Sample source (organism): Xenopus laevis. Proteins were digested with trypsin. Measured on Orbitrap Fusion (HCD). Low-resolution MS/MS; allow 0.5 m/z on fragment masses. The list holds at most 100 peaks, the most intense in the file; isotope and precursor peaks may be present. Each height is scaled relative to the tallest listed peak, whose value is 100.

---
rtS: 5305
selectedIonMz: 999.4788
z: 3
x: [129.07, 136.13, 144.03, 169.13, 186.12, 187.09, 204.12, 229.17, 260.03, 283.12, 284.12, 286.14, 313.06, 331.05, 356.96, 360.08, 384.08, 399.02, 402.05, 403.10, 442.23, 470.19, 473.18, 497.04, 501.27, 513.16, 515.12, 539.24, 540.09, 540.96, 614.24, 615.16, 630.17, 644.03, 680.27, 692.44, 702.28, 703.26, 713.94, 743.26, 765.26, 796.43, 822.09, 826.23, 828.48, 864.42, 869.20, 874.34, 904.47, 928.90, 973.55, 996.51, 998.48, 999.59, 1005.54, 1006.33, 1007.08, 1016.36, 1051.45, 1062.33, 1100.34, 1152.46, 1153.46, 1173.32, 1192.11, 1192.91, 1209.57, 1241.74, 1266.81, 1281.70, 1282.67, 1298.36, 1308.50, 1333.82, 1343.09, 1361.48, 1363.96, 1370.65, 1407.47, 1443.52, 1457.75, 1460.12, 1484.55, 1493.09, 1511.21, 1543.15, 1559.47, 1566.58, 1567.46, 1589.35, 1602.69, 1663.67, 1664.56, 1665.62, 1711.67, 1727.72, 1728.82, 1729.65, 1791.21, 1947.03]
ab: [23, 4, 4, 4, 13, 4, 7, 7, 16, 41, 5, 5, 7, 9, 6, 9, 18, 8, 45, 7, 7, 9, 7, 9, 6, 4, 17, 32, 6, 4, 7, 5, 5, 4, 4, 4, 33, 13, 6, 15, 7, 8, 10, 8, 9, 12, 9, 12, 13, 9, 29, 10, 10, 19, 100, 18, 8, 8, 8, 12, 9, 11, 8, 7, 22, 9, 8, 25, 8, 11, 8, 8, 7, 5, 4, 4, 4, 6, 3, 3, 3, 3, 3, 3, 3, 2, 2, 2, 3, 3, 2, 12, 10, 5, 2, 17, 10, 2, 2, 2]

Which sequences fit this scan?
{"SGDAAIVEMIPGKPM[Oxidation]CVETFSDYPPLGR": 0.99}

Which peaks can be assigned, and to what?
immonium Y at 136.13, b3+ at 260.03, b4-H2O+ at 313.06, b4+ at 331.05, b5-H2O+ at 384.08, b5+ at 402.05, b5+ isotope at 403.10, y4+ at 442.23, b6+ at 515.12, y5+ at 539.24, y5+ isotope at 540.09, b7+ at 614.24, y6+ at 702.28, y6+ isotope at 703.26, b8+ at 743.26, y15++ at 864.42, b9+ at 874.34, y8+ at 904.47, y16++ at 928.90, b19++ at 973.55, y18-H2O++ at 996.51, y18++ at 1005.54, y9+ at 1051.45, y19++ at 1062.33, y10+ at 1152.46, y10+ isotope at 1153.46, y21++ at 1192.11, y22++ at 1241.74, y11+ at 1281.70, y11+ isotope at 1282.67, y24++ at 1333.82, y15+ at 1727.72, y15+ isotope at 1728.82

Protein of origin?
Elongation factor 1-alpha, oocyte form (P17508), residues 396 to 423; number of other genes with the same peptide: 1.

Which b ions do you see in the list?
b3, b4, b5, b6, b7, b8, b9 and b19.

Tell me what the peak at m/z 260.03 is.
The signal at m/z 260.03 corresponds to b3+, namely the first 3 residues (SGD), charge 1+.